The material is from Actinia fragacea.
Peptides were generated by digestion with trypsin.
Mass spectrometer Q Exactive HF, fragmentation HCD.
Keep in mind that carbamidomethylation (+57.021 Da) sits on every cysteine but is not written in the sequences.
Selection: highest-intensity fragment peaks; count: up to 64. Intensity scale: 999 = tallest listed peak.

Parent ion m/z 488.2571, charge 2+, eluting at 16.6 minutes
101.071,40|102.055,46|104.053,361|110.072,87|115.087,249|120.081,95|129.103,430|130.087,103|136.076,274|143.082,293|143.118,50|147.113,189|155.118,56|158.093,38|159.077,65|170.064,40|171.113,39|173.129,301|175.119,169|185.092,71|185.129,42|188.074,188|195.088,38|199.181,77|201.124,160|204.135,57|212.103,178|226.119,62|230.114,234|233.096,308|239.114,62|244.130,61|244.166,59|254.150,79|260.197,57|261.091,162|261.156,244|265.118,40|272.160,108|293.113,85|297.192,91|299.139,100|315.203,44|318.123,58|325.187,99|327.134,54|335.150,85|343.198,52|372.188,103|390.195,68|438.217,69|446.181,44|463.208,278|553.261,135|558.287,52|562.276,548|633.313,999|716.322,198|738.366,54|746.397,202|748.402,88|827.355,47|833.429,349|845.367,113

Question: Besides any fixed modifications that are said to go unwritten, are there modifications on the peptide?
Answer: None to report.

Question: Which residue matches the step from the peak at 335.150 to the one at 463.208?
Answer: Gap: 128.058 | Match: glutamine (Q) | Residue mass: 128.059

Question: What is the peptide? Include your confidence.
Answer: AASLAVQCR
ID confidence: secure

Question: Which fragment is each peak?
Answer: imm(Q) at 101.07; a2 at 115.09; b2 at 143.08; int. AV-28 at 143.12; y1-17 at 158.09; int. AS at 159.08; int. AV at 171.11; int. SL-28 at 173.13; y1 at 175.12; int. LA at 185.13; int. SL at 201.12; b3-18 at 212.10; b3 at 230.11; int. ASL-18 at 254.15; int. ASL at 272.16; a4 at 315.20; y2-17 at 318.12; b4-18 at 325.19; y2 at 335.15; b4 at 343.20; y3-17 at 446.18; y3 at 463.21; y4 at 562.28; y5 at 633.31; y6 at 746.40; y7 at 833.43

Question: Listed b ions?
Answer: b2, b3 and b4.